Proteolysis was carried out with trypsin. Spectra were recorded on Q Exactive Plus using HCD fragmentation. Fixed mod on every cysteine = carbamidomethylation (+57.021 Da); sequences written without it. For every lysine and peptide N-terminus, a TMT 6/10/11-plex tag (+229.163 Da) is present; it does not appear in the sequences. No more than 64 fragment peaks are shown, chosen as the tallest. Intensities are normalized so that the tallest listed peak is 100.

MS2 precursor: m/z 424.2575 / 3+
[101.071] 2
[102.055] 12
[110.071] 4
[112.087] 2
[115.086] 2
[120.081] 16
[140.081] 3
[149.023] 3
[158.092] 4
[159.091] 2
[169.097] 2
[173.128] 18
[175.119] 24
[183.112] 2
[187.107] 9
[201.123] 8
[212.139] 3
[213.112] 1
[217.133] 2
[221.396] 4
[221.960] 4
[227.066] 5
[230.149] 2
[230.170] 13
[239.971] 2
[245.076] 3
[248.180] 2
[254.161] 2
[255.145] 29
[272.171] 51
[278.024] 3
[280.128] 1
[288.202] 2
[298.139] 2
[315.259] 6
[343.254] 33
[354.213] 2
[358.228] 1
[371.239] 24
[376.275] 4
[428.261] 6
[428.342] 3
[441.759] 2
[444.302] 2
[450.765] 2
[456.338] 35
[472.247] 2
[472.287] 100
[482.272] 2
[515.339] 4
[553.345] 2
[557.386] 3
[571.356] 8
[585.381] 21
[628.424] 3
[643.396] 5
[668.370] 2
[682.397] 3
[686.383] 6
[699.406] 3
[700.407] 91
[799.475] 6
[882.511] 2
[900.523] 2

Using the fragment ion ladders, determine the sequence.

Neutral precursor mass: 1269.751 Da, from m/z 424.2575 at charge 3+.

y series (read from the C-terminus; start 19.018, water plus a proton):
y1 175.119: +156.101 = R
y2 272.171: +97.052 = P
y3 371.239: +99.068 = V
y4 472.287: +101.048 = T
y5 571.356: +99.069 = V
y6 686.383: +115.027 = D
From the final y ion to the whole peptide (MH+): 584.37 = an unread stretch

Series: b; read from: N-terminus; start: a proton (1.007):
b1 343.254: +342.247 = L/I with the terminal +229.16
b2 456.338: +113.084 = L/I
b3 585.381: +129.043 = E
b4 700.407: +115.026 = D
b5 799.475: +99.068 = V
b6 900.523: +101.048 = T
MH+ - H2O - last b ion: 352.22 = an unread stretch

Answer: the peptide is LLEDVTVPR, with calculated mass 1269.750 Da. The masses do not tell L from I, so that choice is not read from the ladders.

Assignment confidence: 0.99
Fragment matches:
| m/z | ion |
|---|---|
| 102.055 | imm(E) |
| 112.087 | imm(R-NH3) |
| 158.092 | y1-NH3 |
| 173.128 | internal VT-CO |
| 175.119 | y1 |
| 183.112 | internal VT-H2O |
| 201.123 | internal VT |
| 227.066 | internal ED-H2O |
| 230.170 | cleaved tag |
| 245.076 | internal ED |
| 254.161 | y2-H2O |
| 255.145 | y2-NH3 |
| 272.171 | y2 |
| 315.259 | a1 |
| 343.254 | b1 |
| 354.213 | y3-NH3 |
| 371.239 | y3 |
| 428.342 | a2 |
| 456.338 | b2 |
| 472.287 | y4 |
| 553.345 | y5-H2O |
| 557.386 | a3 |
| 571.356 | y5 |
| 585.381 | b3 |
| 668.370 | y6-H2O |
| 682.397 | b4-H2O |
| 686.383 | y6 |
| 700.407 | b4 |
| 799.475 | b5 |
| 882.511 | b6-H2O |
| 900.523 | b6 |